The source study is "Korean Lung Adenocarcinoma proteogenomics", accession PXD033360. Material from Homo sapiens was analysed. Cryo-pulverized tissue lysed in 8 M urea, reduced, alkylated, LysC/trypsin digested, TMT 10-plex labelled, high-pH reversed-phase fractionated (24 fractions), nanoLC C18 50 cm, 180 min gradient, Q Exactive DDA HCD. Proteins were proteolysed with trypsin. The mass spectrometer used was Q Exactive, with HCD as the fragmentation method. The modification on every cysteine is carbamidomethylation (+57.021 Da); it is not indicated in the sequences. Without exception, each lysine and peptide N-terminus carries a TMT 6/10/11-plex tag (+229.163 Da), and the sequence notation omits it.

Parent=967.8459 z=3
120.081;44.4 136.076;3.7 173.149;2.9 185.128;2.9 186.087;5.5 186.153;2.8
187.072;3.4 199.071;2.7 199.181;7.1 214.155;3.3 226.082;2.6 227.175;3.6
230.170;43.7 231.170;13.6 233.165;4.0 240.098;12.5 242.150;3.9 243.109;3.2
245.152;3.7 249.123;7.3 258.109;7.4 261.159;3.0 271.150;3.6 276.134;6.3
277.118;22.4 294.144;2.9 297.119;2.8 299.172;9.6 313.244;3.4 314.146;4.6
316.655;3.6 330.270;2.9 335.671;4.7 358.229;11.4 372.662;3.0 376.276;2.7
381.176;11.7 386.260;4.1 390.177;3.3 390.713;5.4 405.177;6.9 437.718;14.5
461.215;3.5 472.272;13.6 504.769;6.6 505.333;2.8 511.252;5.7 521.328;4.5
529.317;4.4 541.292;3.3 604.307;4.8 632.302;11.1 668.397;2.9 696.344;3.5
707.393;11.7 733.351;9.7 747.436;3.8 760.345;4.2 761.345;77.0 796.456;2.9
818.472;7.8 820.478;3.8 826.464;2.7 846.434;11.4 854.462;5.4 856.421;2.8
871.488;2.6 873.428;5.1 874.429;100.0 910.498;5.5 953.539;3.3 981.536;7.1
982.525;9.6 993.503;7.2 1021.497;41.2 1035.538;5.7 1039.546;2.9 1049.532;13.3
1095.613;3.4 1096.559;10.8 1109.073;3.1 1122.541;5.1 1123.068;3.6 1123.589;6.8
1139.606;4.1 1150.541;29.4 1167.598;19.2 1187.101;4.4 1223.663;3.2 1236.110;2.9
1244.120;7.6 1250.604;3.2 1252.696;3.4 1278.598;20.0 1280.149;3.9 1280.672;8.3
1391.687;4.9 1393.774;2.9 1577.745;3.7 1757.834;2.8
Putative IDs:
1. QNCELFEQLGEYKFQNALLV - 0.99
Modified residues: only the fixed ones
Formula: C126[13C]8H207N29[15N]2O38S
Calculated mass: 2900.5148 Da
Share of listed intensity explained: 72%
Bond coverage: 15 of 19
Protein: Albumin (ALB, P02768)
Residues: 414-433
Protein's organism: Homo sapiens
Measured neutral mass: 2900.516 Da
Peptide ends: one end was not made by the enzyme
Annotation: 231.17 = y(2); 358.23 = b(1); 472.27 = b(2); 632.30 = b(3); 761.35 = b(4); 874.43 = b(5); 1021.50 = b(6); 1150.54 = b(7); 1278.60 = b(8); 1391.69 = b(9); 1577.75 = b(11); 1049.53 = b(13)++; 1123.07 = b(14)++; 1187.10 = b(15)++; 1244.12 = b(16)++; 856.42 = b(5)-H2O; 604.31 = a(3); 733.35 = a(4); 846.43 = a(5); 993.50 = a(6); 1122.54 = a(7); 1250.60 = a(8); 185.13 = internal AL; 186.09 = internal NA; 187.07 = internal GE; 199.18 = internal LL-CO; 214.16 = internal QL-CO; 227.18 = internal LL; 233.17 = internal LF-CO; 240.10 = internal EQ-H2O; 242.15 = internal QL; 243.11 = internal QN; 249.12 = internal FE-CO; 258.11 = internal EQ; 261.16 = internal LF; 276.13 = internal FQ; 277.12 = internal FE; 299.17 = internal QLG; 314.15 = internal QNA; 390.18 = internal FQN; 405.18 = internal FEQ; 461.22 = internal FQNA; 505.33 = internal KF; 521.33 = internal YK; 668.40 = internal YKF; 707.39 = internal GEYK; 747.44 = internal KFQN; 796.46 = internal YKFQ; 120.08 = imm. F; 136.08 = imm. Y; 230.17 = cleaved tag